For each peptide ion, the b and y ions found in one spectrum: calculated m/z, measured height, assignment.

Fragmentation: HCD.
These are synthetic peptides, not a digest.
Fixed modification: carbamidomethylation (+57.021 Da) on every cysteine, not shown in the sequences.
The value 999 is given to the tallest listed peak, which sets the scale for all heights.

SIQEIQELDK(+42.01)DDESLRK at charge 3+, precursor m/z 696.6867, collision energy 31
147.113 (rel. 80) [y1]
201.123 (rel. 509) [b2]
303.214 (rel. 110) [y2]
316.690 (rel. 20) [y5++]
329.182 (rel. 300) [b3]
374.203 (rel. 40) [y6++]
416.298 (rel. 40) [y3]
431.717 (rel. 30) [y7++]
458.225 (rel. 270) [b4]
503.330 (rel. 260) [y4]
516.770 (rel. 270) [y8++]
574.283 (rel. 310) [y9++]
630.825 (rel. 380) [y10++]
632.373 (rel. 290) [y5]
695.346 (rel. 689) [y11++]
747.400 (rel. 410) [y6]
759.376 (rel. 629) [y12++]
815.918 (rel. 999) [y13++]
862.427 (rel. 539) [y7]
880.439 (rel. 829) [y14++]
944.468 (rel. 849) [y15++]
1032.532 (rel. 549) [y8]
1147.559 (rel. 629) [y9]
1260.643 (rel. 519) [y10]
1389.686 (rel. 430) [y11]
1517.744 (rel. 140) [y12]

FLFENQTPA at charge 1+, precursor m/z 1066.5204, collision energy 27
187.108 (rel. 250) [y2]
261.160 (rel. 300) [b2]
288.155 (rel. 120) [y3]
408.228 (rel. 180) [b3]
416.214 (rel. 40) [y4]
530.257 (rel. 60) [y5]
537.271 (rel. 280) [b4]
651.314 (rel. 380) [b5]
659.299 (rel. 30) [y6]
779.372 (rel. 509) [b6]
806.368 (rel. 30) [y7]
880.420 (rel. 999) [b7]
977.473 (rel. 20) [b8]

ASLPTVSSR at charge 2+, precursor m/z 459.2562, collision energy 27
159.076 (rel. 40) [b2]
272.160 (rel. 10) [b3]
323.680 (rel. 899) [y6++]
349.183 (rel. 50) [y3]
380.222 (rel. 130) [y7++]
448.251 (rel. 90) [y4]
549.299 (rel. 140) [y5]
646.352 (rel. 999) [y6]
759.436 (rel. 40) [y7]